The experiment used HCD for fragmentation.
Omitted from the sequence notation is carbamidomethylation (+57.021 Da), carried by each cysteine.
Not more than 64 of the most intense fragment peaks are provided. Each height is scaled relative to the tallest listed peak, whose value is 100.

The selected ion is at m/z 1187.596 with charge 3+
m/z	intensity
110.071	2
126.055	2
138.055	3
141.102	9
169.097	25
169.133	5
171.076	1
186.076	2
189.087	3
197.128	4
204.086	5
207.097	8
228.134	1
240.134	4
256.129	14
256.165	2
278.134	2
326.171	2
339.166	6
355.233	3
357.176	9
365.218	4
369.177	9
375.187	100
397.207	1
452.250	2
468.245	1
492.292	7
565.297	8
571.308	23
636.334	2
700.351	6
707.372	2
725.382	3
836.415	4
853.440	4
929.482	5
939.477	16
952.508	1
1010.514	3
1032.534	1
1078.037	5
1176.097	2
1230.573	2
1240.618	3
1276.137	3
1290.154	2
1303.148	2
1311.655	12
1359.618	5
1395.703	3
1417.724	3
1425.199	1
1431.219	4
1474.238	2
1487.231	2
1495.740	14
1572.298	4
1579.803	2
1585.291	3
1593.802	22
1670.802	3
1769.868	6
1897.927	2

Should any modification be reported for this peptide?
Yes: carbamylation on the N-terminus.

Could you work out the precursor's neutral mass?
3559.766 Da = 3 × (m/z − 1.00728).

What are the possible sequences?
[+43.0058]-VLVHPPQDGEDEPTLVQKEPVEAAPAAEPVPAST
Reliability: 99%

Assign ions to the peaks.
[(207.097, "y2 +ST"), (278.134, "y3 +A"), (375.187, "y4 +P"), (571.308, "y6 +PV"), (700.351, "y7 +E"), (939.477, "y10 +PAA"), (1010.514, "y11 +A"), (256.165, "b2 +[+43.0058]-VL"), (355.233, "b3 +V"), (492.292, "b4 +H"), (929.482, "b8"), (1230.573, "b11 +GED"), (1359.618, "b12 +E"), (1670.802, "b15 +PTL"), (1769.868, "b16 +V"), (1897.927, "b17 +Q"), (1078.037, "b19^2 +KE"), (1176.097, "b21^2 +PV"), (1240.618, "b22^2 +E"), (1276.137, "b23^2 +A"), (1311.655, "b24^2 +A"), (1395.703, "b26^2 +PA"), (1431.219, "b27^2 +A"), (1495.740, "b28^2 +E"), (1593.802, "b30^2 +PV"), (189.087, "y2-H2O"), (357.176, "y4-H2O"), (1303.148, "b24-NH3^2"), (1487.231, "b28-NH3^2"), (1585.291, "b30-NH3^2"), (141.102, "AP-CO internal"), (169.097, "AP internal"), (169.133, "PV-CO internal"), (197.128, "PV internal"), (228.134, "VQ internal"), (240.134, "AAP internal"), (256.129, "PAS internal"), (326.171, "EPV internal"), (365.218, "PVPA internal"), (369.177, "EAAP internal"), (397.207, "PVEA internal"), (452.250, "PVPAS internal"), (468.245, "PVEAA internal"), (565.297, "PVEAAP internal"), (110.071, "immonium H")]

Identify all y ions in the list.
y2, y3, y4, y6, y7, y10 and y11.

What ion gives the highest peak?
m/z 375.187 represents y4, namely the last 4 residues (PAST), charge 1+.